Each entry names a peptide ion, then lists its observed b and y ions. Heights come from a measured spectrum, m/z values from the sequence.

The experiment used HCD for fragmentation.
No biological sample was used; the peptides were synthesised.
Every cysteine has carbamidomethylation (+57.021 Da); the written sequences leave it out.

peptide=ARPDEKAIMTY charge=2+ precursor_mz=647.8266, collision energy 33
182.081  0.69 y1
228.146  0.32 b2
283.129  1.00 y2
384.704  0.45 b7^2
414.169  0.11 y3
440.225  0.50 b4
441.246  0.31 b8^2
506.766  0.20 b9^2
557.290  0.22 b10^2
569.268  0.36 b5
697.363  0.51 b6
768.400  0.88 b7
881.484  0.95 b8
1012.524  0.61 b9
1067.508  0.06 y9

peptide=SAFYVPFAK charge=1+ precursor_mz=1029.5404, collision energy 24
218.150  0.01 y2
306.145  0.03 b3
462.271  1.00 y4
469.208  0.13 b4
561.340  0.06 y5
568.277  0.13 b5
665.329  0.03 b6
724.403  0.05 y6
812.398  0.02 b7
871.471  0.03 y7
883.435  0.11 b8

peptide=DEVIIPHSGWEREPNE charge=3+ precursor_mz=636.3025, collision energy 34
148.060  0.10 y1
245.077  1.00 b2
262.103  0.01 y2
344.145  0.17 b3
359.156  0.07 y3
457.229  0.02 b4
620.771  0.20 y10^2
644.300  0.04 y5
669.297  0.38 y11^2
725.839  0.06 y12^2
773.342  0.03 y6
782.381  0.02 y13^2
831.915  0.01 y14^2
959.422  0.02 y7
1016.443  0.07 y8
1103.475  0.14 y9
1240.534  0.02 y10
1337.587  0.04 y11

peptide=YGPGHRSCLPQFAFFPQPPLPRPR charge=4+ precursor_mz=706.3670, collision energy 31
175.119  0.06 y1
221.092  0.04 b2
272.172  0.06 y2
353.214  0.03 y9^3
368.235  0.02 y6^2
402.237  0.03 y10^3
416.761  0.45 y7^2
458.198  0.22 b8^2
514.740  0.37 b9^2
525.326  0.06 y4
529.317  0.65 y9^2
563.267  0.12 b10^2
598.998  0.15 y15^3
602.851  0.40 y10^2
627.296  0.53 b11^2
664.318  0.02 b17^3
668.326  0.05 b6
676.385  0.77 y11^2
700.830  0.21 b12^2
711.904  0.91 y12^2
735.462  0.07 y6
736.349  0.21 b13^2
771.081  0.07 y19^3
785.438  1.00 y13^2
809.883  0.12 b14^2
816.767  0.07 y20^3
832.515  0.27 y7
835.774  0.04 y21^3
849.467  0.23 y14^2
868.125  0.09 y22^3
883.450  0.06 b23^3
887.132  0.04 y23^3
897.994  0.61 y15^2
1028.473  0.37 b9
1044.499  0.07 b18^2
1057.626  0.12 y9
1253.584  0.04 b11
1400.653  0.02 b12

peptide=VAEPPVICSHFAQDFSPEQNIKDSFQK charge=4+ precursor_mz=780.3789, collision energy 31
147.113  0.26 y1
171.113  1.00 b2
275.171  0.07 y2
300.155  0.26 b3
397.208  0.04 b4
422.240  0.02 y3
509.272  0.29 y4
545.771  0.03 b10^2
554.293  0.11 y9^2
593.329  0.02 b6
624.299  0.17 y5
667.341  0.68 y11^2
710.857  0.31 y12^2
722.680  0.04 y18^3
752.394  0.34 y6
784.391  0.19 y13^2
805.034  0.17 y20^3
841.905  0.19 y14^2
842.729  0.20 y21^3
865.478  0.11 y7
875.752  0.06 y22^3
905.934  0.11 y15^2
908.103  0.57 y23^3
940.453  0.79 y24^3
941.453  0.73 y16^2
979.521  0.15 y8
983.468  0.04 y25^3
1014.987  0.09 y17^2
1083.516  0.04 y18^2
1090.535  0.08 b10
1236.622  0.04 y10
1263.589  0.04 y21^2
1333.675  0.31 y11
1361.650  0.07 y23^2
1420.707  0.04 y12

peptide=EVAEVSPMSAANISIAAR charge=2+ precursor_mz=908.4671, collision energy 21
175.119  0.03 y1
229.118  0.04 b2
246.156  0.03 y2
300.155  0.11 b3
317.193  0.10 y3
429.198  0.27 b4
430.277  0.03 y4
517.309  0.13 y5
528.266  0.29 b5
601.322  0.12 y12^2
615.298  0.26 b6
630.393  0.03 y6
644.838  0.13 y13^2
694.372  0.03 y14^2
744.436  0.07 y7
758.893  0.07 y15^2
794.412  0.10 y16^2
815.473  0.11 y8
843.392  0.03 b8
843.946  0.01 y17^2
886.510  0.07 y9
930.424  0.02 b9
973.543  0.10 y10
1001.461  0.04 b10
1072.498  0.03 b11
1104.583  0.03 y11
1186.541  0.01 b12
1201.636  1.00 y12
1288.668  0.85 y13
1299.625  0.06 b13
1386.657  0.01 b14
1387.736  0.17 y14
1499.741  0.03 b15
1516.779  0.04 y15
1570.778  0.01 b16

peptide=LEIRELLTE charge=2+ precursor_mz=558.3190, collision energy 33
148.060  0.60 y1
243.134  0.22 b2
249.108  0.89 y2
377.727  0.10 b6^2
512.319  0.13 b4
641.362  0.23 b5
754.446  0.76 b6
760.420  0.13 y6
867.530  1.00 b7
873.504  0.29 y7
968.578  0.21 b8
1002.547  0.14 y8

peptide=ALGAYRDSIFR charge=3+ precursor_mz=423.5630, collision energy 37
175.119  0.50 y1
185.128  0.13 b2
242.150  0.04 b3
322.187  0.09 y2
397.219  0.02 y6^2
435.271  0.04 y3
478.751  0.06 y7^2
514.270  0.07 y8^2
522.303  0.32 y4
542.780  1.00 y9^2
599.322  0.11 y10^2
637.330  0.29 y5
747.378  0.01 b7

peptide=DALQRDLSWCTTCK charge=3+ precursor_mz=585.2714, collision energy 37
147.113  0.28 y1
187.071  0.44 b2
292.661  0.01 b5^2
300.155  0.06 b3
307.143  1.00 y2
335.138  0.05 y5^2
350.175  0.05 b6^2
408.191  0.58 y3
450.233  0.02 b8^2
509.239  0.60 y4
584.315  0.17 b5
623.288  0.01 b10^2
663.800  0.07 y10^2
669.269  0.93 y5
699.342  0.72 b6
727.829  0.18 y11^2
812.426  0.20 b7
855.349  0.21 y6
899.458  0.50 b8
942.381  0.14 y7
1055.465  0.03 y8
1085.537  0.06 b9
1170.492  0.02 y9